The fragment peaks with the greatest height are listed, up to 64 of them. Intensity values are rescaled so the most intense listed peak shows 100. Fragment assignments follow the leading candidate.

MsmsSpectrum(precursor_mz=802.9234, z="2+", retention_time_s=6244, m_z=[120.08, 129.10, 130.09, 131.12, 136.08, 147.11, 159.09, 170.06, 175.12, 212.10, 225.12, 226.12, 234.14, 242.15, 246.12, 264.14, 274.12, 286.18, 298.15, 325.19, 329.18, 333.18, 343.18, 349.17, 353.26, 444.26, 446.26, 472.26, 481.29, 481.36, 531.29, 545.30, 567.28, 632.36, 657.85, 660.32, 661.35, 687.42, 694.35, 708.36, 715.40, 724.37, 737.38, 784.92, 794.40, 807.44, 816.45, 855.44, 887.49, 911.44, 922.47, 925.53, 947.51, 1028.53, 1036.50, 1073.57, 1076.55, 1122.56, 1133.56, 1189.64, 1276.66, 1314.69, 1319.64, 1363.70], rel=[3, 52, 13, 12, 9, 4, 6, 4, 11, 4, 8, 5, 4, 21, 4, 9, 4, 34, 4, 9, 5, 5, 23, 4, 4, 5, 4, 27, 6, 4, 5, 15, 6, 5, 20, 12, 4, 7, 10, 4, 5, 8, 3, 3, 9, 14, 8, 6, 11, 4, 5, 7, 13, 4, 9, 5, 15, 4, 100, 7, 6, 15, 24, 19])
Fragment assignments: 147.11 -> y1 +K | 333.18 -> y3 +AS[+27.9949] | 446.26 -> y4 +L | 632.36 -> y6 +SV | 947.51 -> y9 +SEV | 1076.55 -> y10 +E | 1189.64 -> y11 +L | 1276.66 -> y12 +S | 1363.70 -> y13 +S | 242.15 -> b2 +LQ | 329.18 -> b3 +S | 129.10 -> y1-H2O | 130.09 -> y1-NH3 | 737.38 -> y14-H2O++ | 225.12 -> b2-NH3
Top candidate: LQSSLESEVSVLAS[+27.9949]K (low) or LQSSLESEVS[+27.9949]VLASK (very low)
The site of the modification is ambiguous.
Neutral mass: 1603.832 Da

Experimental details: Taxon: Homo sapiens. Digested with trypsin. Source instrument: Orbitrap Fusion.